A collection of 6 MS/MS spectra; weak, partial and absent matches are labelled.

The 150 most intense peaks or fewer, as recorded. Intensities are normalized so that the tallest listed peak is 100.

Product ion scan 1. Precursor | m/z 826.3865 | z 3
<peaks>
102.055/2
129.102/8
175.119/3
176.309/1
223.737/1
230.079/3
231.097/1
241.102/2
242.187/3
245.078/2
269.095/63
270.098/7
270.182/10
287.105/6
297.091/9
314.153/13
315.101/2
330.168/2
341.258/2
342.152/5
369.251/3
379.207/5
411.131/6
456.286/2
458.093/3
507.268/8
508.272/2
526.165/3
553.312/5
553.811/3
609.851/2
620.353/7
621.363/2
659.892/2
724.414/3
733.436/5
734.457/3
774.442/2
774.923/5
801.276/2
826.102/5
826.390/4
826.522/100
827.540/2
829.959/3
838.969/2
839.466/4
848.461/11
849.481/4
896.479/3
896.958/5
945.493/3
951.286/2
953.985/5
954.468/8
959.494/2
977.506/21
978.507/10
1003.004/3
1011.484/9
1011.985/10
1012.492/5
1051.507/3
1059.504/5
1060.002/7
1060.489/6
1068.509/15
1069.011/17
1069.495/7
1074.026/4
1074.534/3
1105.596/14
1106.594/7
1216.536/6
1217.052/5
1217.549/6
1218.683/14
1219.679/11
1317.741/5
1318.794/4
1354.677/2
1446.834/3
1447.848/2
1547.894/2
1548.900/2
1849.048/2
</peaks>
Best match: C[+125.0477]LNDDDETEVLKEDIIQGFR (prob. 0.90)
Protein: X-ray repair cross-complementing protein 5 (XRCC5, P13010); Taxon: Homo sapiens; Observed mass: 2476.138 Da
Assigned peaks:
- 977.506: y8
- 1069.011: y18 2+ 13C
- 1068.509: y18 2+
- 1218.683: y10
- 1105.596: y9
- 314.153: a2
- 1219.679: y10 13C
- 848.461: y7
- 978.507: y8 13C
- 1011.985: y17 2+ 13C
- 1011.484: y17 2+
- 507.268: y4
- 1106.594: y9 13C
- 1060.002: y18-NH3 2+
- 1069.495: b18-H2O 2+
- 620.353: y5
- 379.207: y3
- 733.436: y6
- 1012.492: y17 2+ 13C2
- 1317.741: y11
- 342.152: b2
- 1059.504: y18-H2O 2+
- 553.312: y9 2+
- 953.985: y16 2+
- 826.390: parent 3+
- 175.119: y1
- 553.811: y9 2+ 13C
- 230.079: int ND
- 242.187: int LK
- 801.276: b6
- 330.168: int TEV
- 959.494: y8-H2O
- 508.272: y4 13C
- 341.258: int VLK
- 102.055: Imm-E
- 609.851: y10 2+
- 245.078: int DE
- 231.097: int ET

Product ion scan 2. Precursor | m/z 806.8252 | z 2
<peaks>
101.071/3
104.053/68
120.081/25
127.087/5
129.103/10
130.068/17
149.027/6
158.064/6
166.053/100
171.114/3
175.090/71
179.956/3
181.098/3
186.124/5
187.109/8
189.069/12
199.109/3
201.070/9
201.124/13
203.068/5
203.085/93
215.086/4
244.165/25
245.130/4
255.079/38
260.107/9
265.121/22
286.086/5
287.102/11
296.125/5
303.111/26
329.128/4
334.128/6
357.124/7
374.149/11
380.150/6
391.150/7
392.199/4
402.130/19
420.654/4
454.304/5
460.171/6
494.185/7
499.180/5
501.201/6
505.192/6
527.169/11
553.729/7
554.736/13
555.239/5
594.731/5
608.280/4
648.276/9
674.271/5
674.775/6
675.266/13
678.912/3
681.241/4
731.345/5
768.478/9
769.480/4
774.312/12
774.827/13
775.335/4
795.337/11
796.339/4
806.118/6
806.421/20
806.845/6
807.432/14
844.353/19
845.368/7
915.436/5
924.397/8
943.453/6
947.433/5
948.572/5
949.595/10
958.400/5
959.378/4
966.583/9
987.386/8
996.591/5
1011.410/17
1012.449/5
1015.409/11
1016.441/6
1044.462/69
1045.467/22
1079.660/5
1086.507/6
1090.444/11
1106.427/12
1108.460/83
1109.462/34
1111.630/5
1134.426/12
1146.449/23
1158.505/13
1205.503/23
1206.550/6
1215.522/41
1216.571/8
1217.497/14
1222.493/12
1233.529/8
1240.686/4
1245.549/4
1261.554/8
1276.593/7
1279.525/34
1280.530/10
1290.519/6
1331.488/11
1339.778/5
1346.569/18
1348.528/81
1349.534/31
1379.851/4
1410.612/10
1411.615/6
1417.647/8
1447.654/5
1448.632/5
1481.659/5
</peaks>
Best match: MAMGNPSEFFVDVM[Oxidation] plus a sodium ion in place of a proton (+21.982 Da), site not determined (prob. 0.90)
Observed mass: 1611.636 Da
Assigned peaks:
- 166.053: y1
- 203.085: b2
- 1108.460: y9
- 1348.528: b12
- 175.090: a2
- 1044.462: y9-CH4SO
- 104.053: Imm-M
- 1215.522: y11-CH4SO
- 1109.462: y9 13C
- 1279.525: y11
- 1349.534: b12 13C
- 303.111: int MGN
- 120.081: Imm-F
- 1045.467: y9-CH4SO 13C
- 265.121: y2
- 402.130: y3
- 1346.569: y12-CH4SO
- 1011.410: y8
- 774.827: parent-CH4SO 2+
- 1158.505: y10-CH4SO
- 201.124: y2-CH4SO
- 189.069: int MG
- 1222.493: y10
- 795.337: y6
- 1090.444: y9-H2O
- 1331.488: b12-NH3
- 374.149: int AMGN
- 1280.530: y11 13C
- 648.276: y5
- 260.107: int AMG
- 391.150: b4
- 505.192: b5
- 334.128: b3
- 501.201: y4
- 775.335: parent-CH4SO 2+ 13C
- 796.339: y6 13C

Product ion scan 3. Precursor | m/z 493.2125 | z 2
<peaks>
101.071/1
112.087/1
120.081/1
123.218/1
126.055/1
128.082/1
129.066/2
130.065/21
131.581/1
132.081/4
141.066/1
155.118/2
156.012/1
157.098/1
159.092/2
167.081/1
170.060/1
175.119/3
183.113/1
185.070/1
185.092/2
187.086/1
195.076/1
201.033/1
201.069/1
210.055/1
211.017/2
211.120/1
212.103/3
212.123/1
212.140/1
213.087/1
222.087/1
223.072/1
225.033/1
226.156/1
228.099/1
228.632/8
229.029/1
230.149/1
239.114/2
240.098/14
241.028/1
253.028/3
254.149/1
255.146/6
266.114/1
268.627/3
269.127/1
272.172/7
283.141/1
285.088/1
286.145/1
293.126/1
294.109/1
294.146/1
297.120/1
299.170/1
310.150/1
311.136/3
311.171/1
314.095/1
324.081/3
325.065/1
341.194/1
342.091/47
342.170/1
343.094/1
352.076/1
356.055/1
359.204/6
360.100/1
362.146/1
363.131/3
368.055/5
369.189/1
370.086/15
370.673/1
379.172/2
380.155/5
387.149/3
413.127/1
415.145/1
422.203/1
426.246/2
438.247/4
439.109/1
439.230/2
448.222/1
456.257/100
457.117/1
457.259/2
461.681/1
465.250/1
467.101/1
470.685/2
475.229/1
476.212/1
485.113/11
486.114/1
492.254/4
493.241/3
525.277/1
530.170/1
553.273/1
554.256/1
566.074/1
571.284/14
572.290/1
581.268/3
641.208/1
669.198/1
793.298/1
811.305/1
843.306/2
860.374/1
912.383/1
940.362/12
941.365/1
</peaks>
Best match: C[+125.0477]WDPSPR (prob. 0.90)
Protein: Segment polarity protein dishevelled homolog DVL-3 (DVL3, Q92997); Taxon: Homo sapiens; Observed mass: 984.410 Da
Assigned peaks:
- 456.257: y4
- 571.284: y5
- 228.632: y4 2+
- 272.172: y2
- 359.204: y3
- 255.146: y2-NH3
- 438.247: y4-H2O
- 175.119: y1
- 387.149: a2
- 439.230: y4-NH3
- 457.259: y4 13C
- 185.092: int PS
- 159.092: Imm-W
- 530.170: b3
- 157.098: int PS-CO
- 554.256: y5-NH3
- 811.305: b6
- 553.273: y5-H2O
- 415.145: b2
- 167.081: int PS-H2O
- 341.194: y3-H2O
- 112.087: Imm-R-NH3
- 286.145: y5 2+
- 793.298: b6-H2O
- 370.673: y6-NH3 2+
- 572.290: y5 13C
- 201.069: a1
- 213.087: int DP

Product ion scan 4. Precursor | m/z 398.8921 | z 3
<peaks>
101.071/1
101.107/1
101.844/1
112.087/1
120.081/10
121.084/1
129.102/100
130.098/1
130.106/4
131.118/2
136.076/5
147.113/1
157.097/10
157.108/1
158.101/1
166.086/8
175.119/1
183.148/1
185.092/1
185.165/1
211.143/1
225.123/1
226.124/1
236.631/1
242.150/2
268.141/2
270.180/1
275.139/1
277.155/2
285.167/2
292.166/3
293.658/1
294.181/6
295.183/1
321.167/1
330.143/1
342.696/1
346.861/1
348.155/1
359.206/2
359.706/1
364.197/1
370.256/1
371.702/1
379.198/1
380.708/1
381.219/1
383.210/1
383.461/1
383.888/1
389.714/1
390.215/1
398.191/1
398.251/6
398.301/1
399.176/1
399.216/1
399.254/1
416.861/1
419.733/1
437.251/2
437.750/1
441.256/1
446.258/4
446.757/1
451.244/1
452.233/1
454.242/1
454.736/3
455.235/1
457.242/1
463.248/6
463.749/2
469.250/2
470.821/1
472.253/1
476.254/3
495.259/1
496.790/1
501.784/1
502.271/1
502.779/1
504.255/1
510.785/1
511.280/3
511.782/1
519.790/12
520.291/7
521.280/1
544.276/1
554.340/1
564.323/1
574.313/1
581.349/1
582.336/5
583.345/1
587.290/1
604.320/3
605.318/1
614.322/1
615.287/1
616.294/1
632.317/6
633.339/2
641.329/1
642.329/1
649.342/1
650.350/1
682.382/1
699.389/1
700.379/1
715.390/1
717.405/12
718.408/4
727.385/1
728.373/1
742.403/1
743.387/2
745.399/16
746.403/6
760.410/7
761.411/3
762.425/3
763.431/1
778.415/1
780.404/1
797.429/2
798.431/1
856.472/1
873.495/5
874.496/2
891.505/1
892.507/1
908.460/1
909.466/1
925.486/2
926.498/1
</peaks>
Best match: GVLQRPSYKF (prob. 0.99)
Bonds covered: 8 of 9; Protein: Segment polarity protein dishevelled homolog DVL-3 (DVL3, Q92997); Taxon: Homo sapiens; Observed mass: 1193.654 Da
Assigned peaks:
- 129.102: a2
- 519.790: y8 2+
- 157.097: b2
- 120.081: Imm-F
- 166.086: y1
- 520.291: y8 2+ 13C
- 463.248: y7 2+
- 294.181: y2
- 398.251: int LQR
- 136.076: Imm-Y
- 130.106: a2 13C
- 454.736: y7-NH3 2+
- 511.280: y8-NH3 2+
- 292.166: int YK
- 925.486: y7
- 463.749: y7 2+ 13C
- 797.429: y6
- 285.167: int QR
- 277.155: y2-NH3
- 242.150: int LQ
- 469.250: int QRPS
- 641.329: y5
- 554.340: b5
- 455.235: y7-NH3 2+ 13C
- 510.785: y8-H2O 2+
- 511.782: y8-NH3 2+ 13C
- 454.242: y7-H2O 2+
- 457.242: y3
- 185.092: int PS
- 346.861: y8 3+
- 295.183: y2 13C
- 112.087: Imm-R-NH3
- 544.276: y4
- 504.255: int RPSY
- 642.329: y5 13C
- 348.155: int PSY
- 908.460: y7-NH3
- 780.404: y6-NH3
- 909.466: y7-NH3 13C
- 158.101: b2 13C
- 330.143: int PSY-H2O
- 101.107: Imm-K
- 101.071: Imm-Q
- 321.167: y5 2+
- 121.084: Imm-F 13C
- 451.244: b8 2+
- 379.198: int SYK
- 798.431: y6 13C
- 270.180: b3

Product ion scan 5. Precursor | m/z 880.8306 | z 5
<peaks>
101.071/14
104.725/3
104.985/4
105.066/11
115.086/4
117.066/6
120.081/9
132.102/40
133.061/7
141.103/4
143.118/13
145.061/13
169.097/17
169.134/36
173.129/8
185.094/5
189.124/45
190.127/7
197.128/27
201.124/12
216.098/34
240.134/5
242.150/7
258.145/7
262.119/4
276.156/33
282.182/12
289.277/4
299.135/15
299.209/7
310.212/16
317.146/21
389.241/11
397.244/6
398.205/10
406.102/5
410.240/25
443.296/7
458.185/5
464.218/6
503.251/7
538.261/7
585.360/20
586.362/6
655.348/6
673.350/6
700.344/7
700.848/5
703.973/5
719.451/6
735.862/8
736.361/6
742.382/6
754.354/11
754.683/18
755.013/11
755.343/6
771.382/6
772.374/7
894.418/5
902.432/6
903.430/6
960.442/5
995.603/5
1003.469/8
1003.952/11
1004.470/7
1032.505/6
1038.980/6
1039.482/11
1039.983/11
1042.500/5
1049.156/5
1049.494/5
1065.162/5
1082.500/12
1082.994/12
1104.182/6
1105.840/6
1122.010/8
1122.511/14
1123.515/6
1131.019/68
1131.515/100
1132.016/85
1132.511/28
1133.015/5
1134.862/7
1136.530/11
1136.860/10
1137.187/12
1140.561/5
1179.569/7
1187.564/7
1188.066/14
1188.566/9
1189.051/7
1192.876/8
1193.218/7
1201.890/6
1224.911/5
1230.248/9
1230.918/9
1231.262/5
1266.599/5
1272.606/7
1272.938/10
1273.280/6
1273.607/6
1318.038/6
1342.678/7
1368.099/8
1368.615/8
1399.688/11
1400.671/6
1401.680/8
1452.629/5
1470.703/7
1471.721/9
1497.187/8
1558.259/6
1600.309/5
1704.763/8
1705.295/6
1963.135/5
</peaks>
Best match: none found
Observed mass: 4399.117 Da

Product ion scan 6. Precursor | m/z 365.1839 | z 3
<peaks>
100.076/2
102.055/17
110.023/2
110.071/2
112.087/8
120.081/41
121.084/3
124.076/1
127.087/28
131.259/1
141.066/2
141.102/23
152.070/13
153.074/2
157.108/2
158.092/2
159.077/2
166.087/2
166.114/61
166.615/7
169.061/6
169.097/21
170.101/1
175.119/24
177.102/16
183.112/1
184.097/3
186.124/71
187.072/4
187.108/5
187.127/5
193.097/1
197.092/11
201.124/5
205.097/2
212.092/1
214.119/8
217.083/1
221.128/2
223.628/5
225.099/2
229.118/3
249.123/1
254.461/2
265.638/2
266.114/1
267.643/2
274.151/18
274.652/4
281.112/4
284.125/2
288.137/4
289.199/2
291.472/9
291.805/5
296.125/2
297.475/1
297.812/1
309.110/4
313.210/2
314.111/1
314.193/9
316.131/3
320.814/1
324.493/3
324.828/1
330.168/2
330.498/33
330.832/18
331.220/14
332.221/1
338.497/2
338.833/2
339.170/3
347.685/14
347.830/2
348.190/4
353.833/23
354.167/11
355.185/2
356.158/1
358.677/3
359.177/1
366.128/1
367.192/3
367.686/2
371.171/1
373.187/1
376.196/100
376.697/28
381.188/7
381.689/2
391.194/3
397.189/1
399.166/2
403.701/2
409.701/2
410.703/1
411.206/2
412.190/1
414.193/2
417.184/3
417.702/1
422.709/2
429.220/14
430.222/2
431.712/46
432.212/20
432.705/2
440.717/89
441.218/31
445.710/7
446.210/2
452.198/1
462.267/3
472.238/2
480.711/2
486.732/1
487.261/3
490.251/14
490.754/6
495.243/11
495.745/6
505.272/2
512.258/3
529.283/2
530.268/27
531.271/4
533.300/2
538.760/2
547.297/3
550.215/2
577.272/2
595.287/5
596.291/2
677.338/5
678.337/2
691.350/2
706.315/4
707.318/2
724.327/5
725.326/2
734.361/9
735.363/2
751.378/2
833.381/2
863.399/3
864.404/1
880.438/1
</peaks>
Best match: NVEGFTDRR (prob. 0.99)
Bonds covered: 8 of 8; Protein: Segment polarity protein dishevelled homolog DVL-3 (DVL3, Q92997); Taxon: Homo sapiens; Observed mass: 1092.530 Da
Assigned peaks:
- 376.196: y6 2+
- 440.717: y7 2+
- 186.124: a2
- 166.114: y2 2+
- 431.712: y7-H2O 2+
- 120.081: Imm-F
- 441.218: y7 2+ 13C
- 376.697: y6 2+ 13C
- 530.268: y4-NH3
- 175.119: y1
- 432.212: y7-H2O 2+ 13C
- 274.151: y4 2+
- 102.055: Imm-E
- 177.102: int GF-CO
- 331.220: y2
- 347.685: y5 2+
- 490.251: y8 2+
- 429.220: y3-NH3
- 197.092: b2-NH3
- 734.361: y6-NH3
- 314.193: y2-NH3
- 112.087: Imm-R-NH3
- 214.119: b2
- 166.615: y2 2+ 13C
- 490.754: y8 2+ 13C
- 169.061: int EG-H2O
- 677.338: y5-NH3
- 201.124: int VE-CO
- 223.628: y3 2+
- 187.127: a2 13C
- 348.190: y5 2+ 13C
- 531.271: y4-NH3 13C
- 187.072: int EG
- 274.652: y4 2+ 13C
- 547.297: y4
- 339.170: y5-NH3 2+
- 863.399: y7-NH3
- 367.192: y6-H2O 2+
- 229.118: int VE
- 121.084: Imm-F 13C
- 735.363: y6-NH3 13C
- 205.097: int GF
- 159.077: int EG-CO
- 265.638: y4-NH3 2+
- 430.222: y3-NH3 13C
- 529.283: y4-H2O
- 751.378: y6
- 678.337: y5-NH3 13C
- 158.092: y1-NH3
- 157.108: y1-H2O
- 313.210: y2-H2O
- 221.128: int FT-CO
- 367.686: y6-NH3 2+
- 864.404: y7-NH3 13C
- 249.123: int FT
- 217.083: int TD
- 332.221: y2 13C

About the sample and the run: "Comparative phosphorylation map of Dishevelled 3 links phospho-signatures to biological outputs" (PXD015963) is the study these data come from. The sample was obtained from Homo sapiens. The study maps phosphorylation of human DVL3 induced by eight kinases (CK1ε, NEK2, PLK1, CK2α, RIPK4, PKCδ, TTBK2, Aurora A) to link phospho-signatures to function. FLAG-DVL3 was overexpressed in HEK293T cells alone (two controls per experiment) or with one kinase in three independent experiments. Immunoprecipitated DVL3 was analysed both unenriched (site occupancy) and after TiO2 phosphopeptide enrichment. Peptides were generated by digestion with trypsin. Instrument used: LTQ Orbitrap Elite. Fragmentation used: HCD.